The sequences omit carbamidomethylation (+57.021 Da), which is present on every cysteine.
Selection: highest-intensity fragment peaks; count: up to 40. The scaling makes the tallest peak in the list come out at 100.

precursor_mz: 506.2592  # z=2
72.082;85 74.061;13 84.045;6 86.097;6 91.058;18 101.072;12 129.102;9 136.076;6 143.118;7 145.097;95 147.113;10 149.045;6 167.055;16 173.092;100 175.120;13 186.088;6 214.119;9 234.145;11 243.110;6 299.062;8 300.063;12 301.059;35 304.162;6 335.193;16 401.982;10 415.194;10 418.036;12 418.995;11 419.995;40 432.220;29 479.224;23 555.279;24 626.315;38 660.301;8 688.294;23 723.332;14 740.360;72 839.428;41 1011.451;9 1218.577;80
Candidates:
* TAVNAGYTSK (confidence 99%)
Mods: none | Elemental formula: C43H70N12O16 | Theoretical neutral mass: 1010.5033 Da | Precursor error: +0.6 ppm | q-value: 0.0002
Ion assignments: 147.11 -> y1+ +K | 234.15 -> y2+ +S | 335.19 -> y3+ +T | 555.28 -> y5+ +GY | 626.32 -> y6+ +A | 740.36 -> y7+ +N | 839.43 -> y8+ +V | 173.09 -> b2+ +TA | 129.10 -> y1-H2O+ | 723.33 -> y7-NH3+ | 660.30 -> b7-NH3+ | 74.06 -> a1+ | 145.10 -> a2+ | 186.09 -> int NA | 214.12 -> int VN | 243.11 -> int NAG | 72.08 -> imm V | 136.08 -> imm Y

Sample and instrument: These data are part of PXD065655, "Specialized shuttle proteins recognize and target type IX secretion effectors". The analysed material came from Flavobacterium johnsoniae. The sample: strain: CJ1827 (streptomycin-resistant derivative of ATCC 17061); material: cell lysate; medium: Casitone Yeast Extract (CYE); extract: anti-GFP co-immunoprecipitation after DSSO cross-linking. Protease used: trypsin. What were the spectra measured on? Q Exactive Plus. Charge deconvolution was applied to those fragments whose charge was readable.